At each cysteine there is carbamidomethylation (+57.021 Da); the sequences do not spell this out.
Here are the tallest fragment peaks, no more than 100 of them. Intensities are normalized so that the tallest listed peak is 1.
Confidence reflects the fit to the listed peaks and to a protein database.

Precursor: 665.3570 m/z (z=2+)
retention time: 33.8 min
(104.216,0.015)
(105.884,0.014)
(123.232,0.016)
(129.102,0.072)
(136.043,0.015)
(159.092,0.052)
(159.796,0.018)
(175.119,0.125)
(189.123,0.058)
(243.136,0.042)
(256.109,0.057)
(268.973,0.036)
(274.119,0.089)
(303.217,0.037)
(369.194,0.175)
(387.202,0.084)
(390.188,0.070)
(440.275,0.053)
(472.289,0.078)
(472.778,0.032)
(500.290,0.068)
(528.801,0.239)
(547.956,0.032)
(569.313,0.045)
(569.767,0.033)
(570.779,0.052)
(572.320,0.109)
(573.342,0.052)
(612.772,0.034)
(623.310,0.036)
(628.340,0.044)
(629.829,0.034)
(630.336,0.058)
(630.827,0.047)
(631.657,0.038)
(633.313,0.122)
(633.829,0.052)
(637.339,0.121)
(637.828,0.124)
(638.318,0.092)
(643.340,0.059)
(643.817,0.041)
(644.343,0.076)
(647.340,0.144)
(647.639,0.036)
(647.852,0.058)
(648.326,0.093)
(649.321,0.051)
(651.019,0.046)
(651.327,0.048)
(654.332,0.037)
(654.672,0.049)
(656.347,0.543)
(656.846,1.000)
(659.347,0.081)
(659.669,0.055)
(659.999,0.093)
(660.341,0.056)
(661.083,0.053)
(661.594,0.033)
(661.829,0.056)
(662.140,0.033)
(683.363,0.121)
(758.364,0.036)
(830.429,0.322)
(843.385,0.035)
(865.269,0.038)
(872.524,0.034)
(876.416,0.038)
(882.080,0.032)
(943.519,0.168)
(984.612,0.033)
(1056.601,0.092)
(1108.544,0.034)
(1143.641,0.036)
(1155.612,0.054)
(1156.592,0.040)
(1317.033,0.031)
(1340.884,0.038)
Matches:
1. WSLIFNEHKR [99%]
PTMs: none | Mass error: +0.4 ppm | Matched intensity: 53% | Precursor neutral mass: 1328.699 Da
Ion assignments: 656.85 precursor-NH3++, 656.35 precursor-H2O++, 830.43 y6+, 528.80 y8++, 369.19 b3-H2O+, 943.52 y7+, 175.12 y1+, 683.36 y5+, 572.32 y9++, 1056.60 y8+, 274.12 b2+, 387.20 b3+, 500.29 b4+, 256.11 b2-H2O+, 1155.61 b9+, 440.28 y3+, 159.09 W immonium, 569.31 y4+, 303.22 y2+, 1143.64 y9+

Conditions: Conditions of this sample: run type: standard. Fragmentation | HCD. Sample: chemically synthesised peptides.